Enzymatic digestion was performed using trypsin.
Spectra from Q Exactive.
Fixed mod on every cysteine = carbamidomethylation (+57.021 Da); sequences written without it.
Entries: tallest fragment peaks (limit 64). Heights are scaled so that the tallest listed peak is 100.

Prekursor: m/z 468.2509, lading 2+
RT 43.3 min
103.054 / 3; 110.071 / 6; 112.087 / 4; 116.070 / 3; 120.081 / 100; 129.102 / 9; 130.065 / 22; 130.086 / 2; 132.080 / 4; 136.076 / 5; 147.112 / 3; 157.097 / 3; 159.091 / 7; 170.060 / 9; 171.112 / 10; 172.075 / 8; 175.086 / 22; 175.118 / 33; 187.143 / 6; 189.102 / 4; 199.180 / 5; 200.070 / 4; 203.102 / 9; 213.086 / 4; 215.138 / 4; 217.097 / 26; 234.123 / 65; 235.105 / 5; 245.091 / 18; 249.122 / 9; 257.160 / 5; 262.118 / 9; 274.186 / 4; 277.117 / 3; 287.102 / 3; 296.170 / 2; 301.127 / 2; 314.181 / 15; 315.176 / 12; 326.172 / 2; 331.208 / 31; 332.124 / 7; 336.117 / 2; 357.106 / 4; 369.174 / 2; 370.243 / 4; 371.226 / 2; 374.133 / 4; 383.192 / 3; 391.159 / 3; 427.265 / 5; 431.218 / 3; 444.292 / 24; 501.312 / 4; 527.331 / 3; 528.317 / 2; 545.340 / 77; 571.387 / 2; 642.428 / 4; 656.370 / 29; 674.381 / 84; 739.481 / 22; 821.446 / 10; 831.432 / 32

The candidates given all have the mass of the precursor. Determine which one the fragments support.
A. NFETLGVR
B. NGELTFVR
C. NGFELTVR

A, i.e. NFETLGVR. b and y ion matches: 9 for A, 4 for B and 4 for C.

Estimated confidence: 0.99
Ion assignments: 175.118 = y(1) | 274.186 = y(2) | 331.208 = y(3) | 444.292 = y(4) | 545.340 = y(5) | 674.381 = y(6) | 821.446 = y(7) | 262.118 = b(2) | 391.159 = b(3) | 257.160 = y(2)-NH3 | 314.181 = y(3)-NH3 | 427.265 = y(4)-NH3 | 527.331 = y(5)-H2O | 528.317 = y(5)-NH3 | 656.370 = y(6)-H2O | 245.091 = b(2)-NH3 | 374.133 = b(3)-NH3 | 234.123 = a(2) | 129.102 = internal GV-CO | 157.097 = internal GV | 171.112 = internal LG | 187.143 = internal TL-CO | 215.138 = internal TL | 249.122 = internal FE-CO | 277.117 = internal FE | 371.226 = internal TLGV | 112.087 = immonium R-NH3 | 120.081 = immonium F